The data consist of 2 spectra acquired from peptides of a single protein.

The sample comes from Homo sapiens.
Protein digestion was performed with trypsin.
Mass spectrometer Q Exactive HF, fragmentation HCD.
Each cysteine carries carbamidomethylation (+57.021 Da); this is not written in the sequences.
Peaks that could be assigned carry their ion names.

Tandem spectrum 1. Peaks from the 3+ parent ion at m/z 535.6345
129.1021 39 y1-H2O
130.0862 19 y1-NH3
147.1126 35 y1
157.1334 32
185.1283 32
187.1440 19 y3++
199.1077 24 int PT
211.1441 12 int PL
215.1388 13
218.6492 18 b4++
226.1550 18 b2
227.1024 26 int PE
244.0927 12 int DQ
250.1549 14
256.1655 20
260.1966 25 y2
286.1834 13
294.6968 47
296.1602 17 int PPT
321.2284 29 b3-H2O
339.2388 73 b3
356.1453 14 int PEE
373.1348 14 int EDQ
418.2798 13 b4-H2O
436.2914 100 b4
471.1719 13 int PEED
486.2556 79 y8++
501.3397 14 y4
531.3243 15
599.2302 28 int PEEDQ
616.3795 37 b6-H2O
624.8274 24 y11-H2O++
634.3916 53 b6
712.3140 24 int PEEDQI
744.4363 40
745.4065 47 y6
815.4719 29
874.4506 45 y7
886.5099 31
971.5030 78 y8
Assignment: KPLPPTPEEDQILK, 0.99

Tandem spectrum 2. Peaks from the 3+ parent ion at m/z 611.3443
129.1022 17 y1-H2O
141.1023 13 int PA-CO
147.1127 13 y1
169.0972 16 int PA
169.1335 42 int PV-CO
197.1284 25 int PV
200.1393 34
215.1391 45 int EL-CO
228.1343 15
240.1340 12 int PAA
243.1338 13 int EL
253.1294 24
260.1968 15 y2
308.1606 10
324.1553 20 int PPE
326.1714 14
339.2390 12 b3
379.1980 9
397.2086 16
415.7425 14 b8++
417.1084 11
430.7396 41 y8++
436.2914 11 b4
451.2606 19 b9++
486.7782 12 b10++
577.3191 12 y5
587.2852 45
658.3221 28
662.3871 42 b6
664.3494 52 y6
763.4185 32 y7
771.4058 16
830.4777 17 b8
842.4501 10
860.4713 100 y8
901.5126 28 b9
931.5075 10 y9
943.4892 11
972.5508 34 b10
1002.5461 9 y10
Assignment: KPLPPEPAAAPVSTSELK, 0.99

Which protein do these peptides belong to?
Tyrosine-protein kinase BTK (BTK, Q06187).

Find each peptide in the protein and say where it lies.
KPLPPTPEEDQILK (186-199), KPLPPEPAAAPVSTSELK (200-217).

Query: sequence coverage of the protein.
5%, that is 32 of 659 residues.